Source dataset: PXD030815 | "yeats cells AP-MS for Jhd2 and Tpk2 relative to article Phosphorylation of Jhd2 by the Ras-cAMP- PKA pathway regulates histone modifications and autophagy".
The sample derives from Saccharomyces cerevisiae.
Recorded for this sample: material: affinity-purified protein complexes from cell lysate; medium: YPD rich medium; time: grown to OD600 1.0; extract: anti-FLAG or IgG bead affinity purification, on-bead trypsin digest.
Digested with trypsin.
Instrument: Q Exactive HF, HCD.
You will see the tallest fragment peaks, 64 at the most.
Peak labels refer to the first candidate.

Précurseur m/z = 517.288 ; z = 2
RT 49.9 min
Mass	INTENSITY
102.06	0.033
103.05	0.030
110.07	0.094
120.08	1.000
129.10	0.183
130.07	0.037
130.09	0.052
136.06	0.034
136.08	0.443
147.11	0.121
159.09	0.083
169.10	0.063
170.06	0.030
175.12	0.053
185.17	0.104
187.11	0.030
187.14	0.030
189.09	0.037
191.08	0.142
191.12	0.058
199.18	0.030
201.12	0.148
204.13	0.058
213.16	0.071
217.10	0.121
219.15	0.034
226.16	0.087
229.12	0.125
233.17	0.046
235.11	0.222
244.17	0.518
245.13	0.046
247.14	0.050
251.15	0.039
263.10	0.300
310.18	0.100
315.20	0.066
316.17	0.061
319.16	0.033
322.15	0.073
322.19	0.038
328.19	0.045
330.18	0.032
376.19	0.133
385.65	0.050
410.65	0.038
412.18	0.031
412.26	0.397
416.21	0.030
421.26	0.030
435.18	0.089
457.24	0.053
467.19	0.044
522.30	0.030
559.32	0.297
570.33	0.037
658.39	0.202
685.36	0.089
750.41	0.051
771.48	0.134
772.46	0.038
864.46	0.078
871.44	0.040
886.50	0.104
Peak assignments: 120.08 -> immonium F, 244.17 -> y2, 412.26 -> y4, 263.10 -> b2, 559.32 -> y5, 235.11 -> a2, 658.39 -> y6, 129.10 -> y1-18, 201.12 -> int. DI-28, 771.48 -> y7, 376.19 -> b3, 229.12 -> int. DI, 147.11 -> y1, 185.17 -> int. IV-28, 886.50 -> y8, 226.16 -> y2-18, 213.16 -> int. IV, 315.20 -> y3, 169.10 -> int. PA, 316.17 -> int. FPA, 457.24 -> b4-18, 130.09 -> y1-17, 247.14 -> int. VF, 245.13 -> int. FP, 328.19 -> int. DIV, 219.15 -> int. VF-28
Assignment: FDIVFPAPK
Posterior probability: 0.99
Modifications: none
Calculated monoisotopic mass: 1032.5644 Da
Intensity explained: 66%
Backbone bonds with an ion: 8 of 8
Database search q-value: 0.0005
Measured neutral mass: 1032.561 Da
Termini: one end was not made by the enzyme
Order not fixed by the main ion series: none